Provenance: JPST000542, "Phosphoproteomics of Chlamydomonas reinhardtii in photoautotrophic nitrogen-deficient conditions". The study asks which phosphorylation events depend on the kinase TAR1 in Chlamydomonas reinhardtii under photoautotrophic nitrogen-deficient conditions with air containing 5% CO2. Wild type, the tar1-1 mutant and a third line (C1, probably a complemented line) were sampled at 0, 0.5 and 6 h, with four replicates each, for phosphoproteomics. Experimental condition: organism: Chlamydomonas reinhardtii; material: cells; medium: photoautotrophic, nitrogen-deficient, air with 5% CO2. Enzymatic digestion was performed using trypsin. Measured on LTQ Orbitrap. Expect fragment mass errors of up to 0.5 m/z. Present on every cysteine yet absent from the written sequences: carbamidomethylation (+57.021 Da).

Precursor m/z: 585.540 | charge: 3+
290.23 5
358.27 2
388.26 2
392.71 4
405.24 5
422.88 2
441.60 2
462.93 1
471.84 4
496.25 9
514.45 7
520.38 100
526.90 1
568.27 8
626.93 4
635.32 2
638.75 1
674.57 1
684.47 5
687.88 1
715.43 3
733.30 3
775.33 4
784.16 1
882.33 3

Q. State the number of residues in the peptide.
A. Peptide length = 14 residues.

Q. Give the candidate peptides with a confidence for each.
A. DGHAPDS[Phospho]LS[Phospho]FYDDR
Confidence: 99%

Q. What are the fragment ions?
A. 290.23 y2+; 392.71 y6-H3PO4++; 405.24 y3+; 471.84 b9-H3PO4++; 520.38 b9++; 568.27 y4+; 626.93 b11-H3PO4++; 684.47 b12-H3PO4++; 715.43 y5+; 733.30 b12++; 775.33 b8-H3PO4+; 882.33 y6+

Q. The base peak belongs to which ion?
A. m/z 520.38, ion b9++, the first 9 residues (DGHAPDSLS), charge 2+.